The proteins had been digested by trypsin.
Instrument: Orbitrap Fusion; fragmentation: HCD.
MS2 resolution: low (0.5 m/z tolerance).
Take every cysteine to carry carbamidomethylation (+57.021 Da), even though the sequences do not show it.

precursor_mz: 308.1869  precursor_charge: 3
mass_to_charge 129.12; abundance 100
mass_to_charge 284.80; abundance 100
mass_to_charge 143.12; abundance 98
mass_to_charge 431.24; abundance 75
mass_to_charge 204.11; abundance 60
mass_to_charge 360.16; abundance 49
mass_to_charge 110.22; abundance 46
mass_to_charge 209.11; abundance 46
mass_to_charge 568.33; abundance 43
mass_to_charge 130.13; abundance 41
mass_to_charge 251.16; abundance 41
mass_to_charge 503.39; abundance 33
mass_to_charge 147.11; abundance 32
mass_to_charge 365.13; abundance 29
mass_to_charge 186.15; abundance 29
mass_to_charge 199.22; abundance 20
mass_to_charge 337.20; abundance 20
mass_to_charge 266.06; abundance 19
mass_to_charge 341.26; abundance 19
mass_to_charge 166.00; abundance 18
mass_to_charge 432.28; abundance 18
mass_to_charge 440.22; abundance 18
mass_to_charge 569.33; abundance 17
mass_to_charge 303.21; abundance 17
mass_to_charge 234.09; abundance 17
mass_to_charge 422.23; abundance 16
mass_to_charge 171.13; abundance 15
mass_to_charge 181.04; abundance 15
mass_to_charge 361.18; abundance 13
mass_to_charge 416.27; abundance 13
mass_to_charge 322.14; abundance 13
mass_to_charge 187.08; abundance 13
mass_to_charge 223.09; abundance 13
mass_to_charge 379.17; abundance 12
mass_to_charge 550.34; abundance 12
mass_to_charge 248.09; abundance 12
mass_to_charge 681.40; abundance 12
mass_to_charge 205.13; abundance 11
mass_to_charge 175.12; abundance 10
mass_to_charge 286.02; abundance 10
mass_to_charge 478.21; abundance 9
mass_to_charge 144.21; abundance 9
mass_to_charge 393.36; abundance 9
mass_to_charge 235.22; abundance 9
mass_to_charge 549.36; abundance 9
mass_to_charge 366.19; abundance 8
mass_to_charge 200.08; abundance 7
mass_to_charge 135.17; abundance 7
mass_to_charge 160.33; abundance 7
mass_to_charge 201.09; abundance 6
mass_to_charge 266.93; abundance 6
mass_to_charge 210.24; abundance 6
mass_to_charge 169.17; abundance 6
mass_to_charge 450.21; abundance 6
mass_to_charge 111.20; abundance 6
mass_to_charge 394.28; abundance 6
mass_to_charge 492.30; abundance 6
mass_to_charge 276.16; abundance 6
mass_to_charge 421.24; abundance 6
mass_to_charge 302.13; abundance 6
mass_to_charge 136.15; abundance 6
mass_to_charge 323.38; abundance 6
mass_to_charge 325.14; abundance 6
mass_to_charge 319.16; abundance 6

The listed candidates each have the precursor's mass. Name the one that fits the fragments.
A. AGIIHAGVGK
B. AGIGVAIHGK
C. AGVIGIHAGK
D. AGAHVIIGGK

Option A, AGIIHAGVGK. Looking at matched b and y ions, we get 12 for A, 7 for B, 6 for C and 8 for D.

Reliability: 99%
Fragment ions: 110.22 is immonium H | 129.12 is b2 or y1-H2O | 147.11 is y1 | 186.15 is y2-H2O | 204.11 is y2 | 284.80 is y6²⁺ | 303.21 is y3 | 337.20 is b4-H2O | 341.26 is y7²⁺ | 360.16 is y4 or b8²⁺ | 431.24 is y5 | 432.28 is y5 M+1 | 492.30 is b5 | 568.33 is y6 | 569.33 is y6 M+1 | 681.40 is y7